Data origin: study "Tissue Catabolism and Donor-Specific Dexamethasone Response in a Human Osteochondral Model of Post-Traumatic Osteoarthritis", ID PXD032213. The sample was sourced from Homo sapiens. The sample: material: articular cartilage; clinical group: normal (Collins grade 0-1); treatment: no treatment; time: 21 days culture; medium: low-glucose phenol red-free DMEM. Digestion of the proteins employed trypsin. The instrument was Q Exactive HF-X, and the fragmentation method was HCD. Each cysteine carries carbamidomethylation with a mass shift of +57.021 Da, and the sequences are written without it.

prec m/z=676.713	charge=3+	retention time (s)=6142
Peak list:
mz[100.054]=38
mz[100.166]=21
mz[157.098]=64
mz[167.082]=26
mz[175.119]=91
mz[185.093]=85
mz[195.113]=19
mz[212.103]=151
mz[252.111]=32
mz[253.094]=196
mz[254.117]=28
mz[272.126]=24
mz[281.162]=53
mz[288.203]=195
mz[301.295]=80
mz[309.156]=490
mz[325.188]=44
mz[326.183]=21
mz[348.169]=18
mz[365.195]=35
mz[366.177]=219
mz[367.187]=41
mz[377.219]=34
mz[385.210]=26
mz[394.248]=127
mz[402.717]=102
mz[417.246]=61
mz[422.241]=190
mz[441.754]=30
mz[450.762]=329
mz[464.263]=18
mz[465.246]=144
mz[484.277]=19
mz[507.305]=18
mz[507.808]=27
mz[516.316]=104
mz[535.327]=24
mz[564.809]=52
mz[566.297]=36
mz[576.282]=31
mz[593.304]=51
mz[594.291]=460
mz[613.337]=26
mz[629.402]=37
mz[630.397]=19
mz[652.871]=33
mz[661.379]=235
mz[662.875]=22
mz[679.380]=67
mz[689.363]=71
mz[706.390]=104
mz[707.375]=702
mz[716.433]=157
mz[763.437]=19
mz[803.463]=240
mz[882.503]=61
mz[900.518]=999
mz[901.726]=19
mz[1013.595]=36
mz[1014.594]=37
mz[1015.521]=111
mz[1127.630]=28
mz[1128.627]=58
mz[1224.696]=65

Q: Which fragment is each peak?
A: 157.10 internal-PS-CO | 167.08 internal-PS-H2O | 175.12 y_1 | 185.09 internal-PS | 195.11 internal-PP | 212.10 internal-PN | 253.09 b_2 | 272.13 internal-PSS | 288.20 y_2 | 309.16 internal-PPN | 325.19 internal-PNL | 348.17 b_3-H2O | 366.18 b_3 | 385.21 internal-LPSS | 402.72 b_7²⁺ | 417.25 y_3 | 422.24 internal-IPPN | 441.75 y_8-H2O²⁺ | 450.76 y_8²⁺ | 465.25 b_4 | 484.28 internal-PSSLV | 507.31 y_9²⁺ | 516.32 y_4 | 564.81 b_10²⁺ | 566.30 a_5 | 576.28 b_5-H2O | 594.29 b_5 | 613.34 b_11²⁺ | 629.40 y_5 | 652.87 y_12-NH3²⁺ | 661.38 y_12²⁺ | 679.38 a_6 | 689.36 b_6-H2O | 707.38 b_6 | 716.43 y_6 | 803.46 y_7 | 882.50 y_8-H2O | 900.52 y_8 | 1013.60 y_9 | 1014.59 y_9+i | 1015.52 b_9 | 1127.63 y_10 | 1224.70 y_11

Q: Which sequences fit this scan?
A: N(deam)HLVEIPPNLPSSLVELR
Match confidence: 98%

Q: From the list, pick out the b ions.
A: b2, b3, b4, b5, b6, b7, b9, b10 and b11.